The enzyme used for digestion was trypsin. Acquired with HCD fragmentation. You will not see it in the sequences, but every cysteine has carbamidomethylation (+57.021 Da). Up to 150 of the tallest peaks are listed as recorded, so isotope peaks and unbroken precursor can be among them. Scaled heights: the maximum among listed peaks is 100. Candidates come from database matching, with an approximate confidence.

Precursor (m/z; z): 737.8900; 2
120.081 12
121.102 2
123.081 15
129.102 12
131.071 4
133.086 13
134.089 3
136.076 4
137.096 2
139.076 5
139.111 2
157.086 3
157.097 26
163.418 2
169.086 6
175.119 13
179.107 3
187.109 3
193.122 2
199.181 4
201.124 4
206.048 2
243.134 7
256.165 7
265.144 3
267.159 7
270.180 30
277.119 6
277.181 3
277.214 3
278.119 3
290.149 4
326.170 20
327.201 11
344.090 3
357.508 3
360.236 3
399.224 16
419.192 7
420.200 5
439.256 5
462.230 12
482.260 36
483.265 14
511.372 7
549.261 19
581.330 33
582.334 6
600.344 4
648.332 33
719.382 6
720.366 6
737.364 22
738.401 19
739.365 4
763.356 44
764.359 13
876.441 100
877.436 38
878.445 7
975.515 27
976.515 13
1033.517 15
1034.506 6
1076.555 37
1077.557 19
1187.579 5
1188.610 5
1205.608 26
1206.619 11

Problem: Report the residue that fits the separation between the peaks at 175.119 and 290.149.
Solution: The spacing comes out at 115.030. That corresponds to aspartate (D), residue mass 115.027.

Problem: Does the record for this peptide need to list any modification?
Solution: Modified: yes (carbamylation on the N-terminus).

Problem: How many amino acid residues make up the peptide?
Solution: Peptide length = 13 residues.

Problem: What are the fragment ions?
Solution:
y8 876.441
y7 763.356
y10 1076.555
b4-H2O 482.260
b5-H2O 581.330
y6 648.332
b2 270.180
y9 975.515
b1 157.097
y11 1205.608
y10 iso1 1077.557
y5 549.261
b3 399.224
b4-H2O iso1 483.265
y7 iso1 764.359
y9 iso1 976.515
y1 175.119
a1 129.102
y4 462.230
y11 iso1 1206.619
int LE 243.134
b5-H2O iso1 582.334
y11-H2O 1187.579
y2 290.149
int TV 201.124
int VS 187.109

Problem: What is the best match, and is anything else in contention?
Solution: (+43.01)-LLETVIDVSTADR, 99%

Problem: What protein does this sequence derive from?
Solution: Gem-associated protein 4 (GEMIN4, P57678), residues 457 to 469.

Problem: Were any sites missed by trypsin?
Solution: No, none.

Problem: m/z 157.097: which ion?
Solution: The peak at m/z 157.097 is assigned to b1, which represents the first residue (L), charge 1+.

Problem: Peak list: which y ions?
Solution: y1, y2, y4, y5, y6, y7, y8, y9, y10 and y11.